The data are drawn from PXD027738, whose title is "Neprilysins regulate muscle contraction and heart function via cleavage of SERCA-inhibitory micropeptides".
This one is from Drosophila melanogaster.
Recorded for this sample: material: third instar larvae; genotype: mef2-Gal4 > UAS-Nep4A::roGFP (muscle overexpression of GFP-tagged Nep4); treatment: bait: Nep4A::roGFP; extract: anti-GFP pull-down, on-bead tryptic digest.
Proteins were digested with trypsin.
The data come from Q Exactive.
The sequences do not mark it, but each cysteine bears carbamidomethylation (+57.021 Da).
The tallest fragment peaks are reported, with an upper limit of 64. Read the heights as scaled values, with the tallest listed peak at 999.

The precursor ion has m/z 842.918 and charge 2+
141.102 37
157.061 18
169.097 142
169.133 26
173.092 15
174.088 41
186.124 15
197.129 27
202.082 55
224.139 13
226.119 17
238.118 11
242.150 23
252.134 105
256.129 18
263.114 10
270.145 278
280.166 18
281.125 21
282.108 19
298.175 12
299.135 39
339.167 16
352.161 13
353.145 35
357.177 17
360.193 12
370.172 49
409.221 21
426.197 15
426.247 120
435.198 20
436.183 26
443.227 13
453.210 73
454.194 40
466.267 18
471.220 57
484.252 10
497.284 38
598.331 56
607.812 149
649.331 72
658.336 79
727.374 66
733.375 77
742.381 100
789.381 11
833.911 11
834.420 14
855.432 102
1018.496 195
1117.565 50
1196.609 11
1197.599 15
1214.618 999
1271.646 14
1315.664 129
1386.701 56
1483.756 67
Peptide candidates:
  NSPATPVYQETAPGPR [very strong]
Mods: none
Molecular formula: C73H113N21O25
Calculated mass: 1683.8216 Da
Share of listed intensity explained: 95%
Cleavages seen: 11 of 15
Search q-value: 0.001
Organism: Drosophila melanogaster
Observed mass: 1683.821 Da
Fragment assignments:
141.102 37 int(PA-CO)
157.061 18 none
169.097 142 int(PA)
169.133 26 int(PV-CO)
173.092 15 int(AT)
174.088 41 a2
186.124 15 none
197.129 27 int(PV)
202.082 55 b2
224.139 13 none
226.119 17 int(APG)
238.118 11 int(SPA-H2O)
242.150 23 none
252.134 105 int(PGP)
256.129 18 int(SPA)
263.114 10 none
270.145 278 int(PAT)
280.166 18 int(TPV-H2O)
281.125 21 b3-H2O
282.108 19 b3-NH3
298.175 12 int(TPV)
299.135 39 b3
339.167 16 none
352.161 13 b4-H2O
353.145 35 b4-NH3
357.177 17 int(SPAT)
360.193 12 int(PVY)
370.172 49 b4
409.221 21 y4-NH3
426.197 15 none
426.247 120 y4
435.198 20 none
436.183 26 none
443.227 13 a5
453.210 73 b5-H2O
454.194 40 b5-NH3
466.267 18 int(PATPV)
471.220 57 b5
484.252 10 none
497.284 38 y5
598.331 56 y6
607.812 149 y11++
649.331 72 b7-H2O
658.336 79 y12++
727.374 66 y7
733.375 77 y14-H2O++
742.381 100 y14++
789.381 11 none
833.911 11 precursor-H2O++
834.420 14 precursor-H2O++ iso1
855.432 102 y8
1018.496 195 y9
1117.565 50 y10
1196.609 11 y11-H2O
1197.599 15 y11-NH3
1214.618 999 y11
1271.646 14 none
1315.664 129 y12
1386.701 56 y13
1483.756 67 y14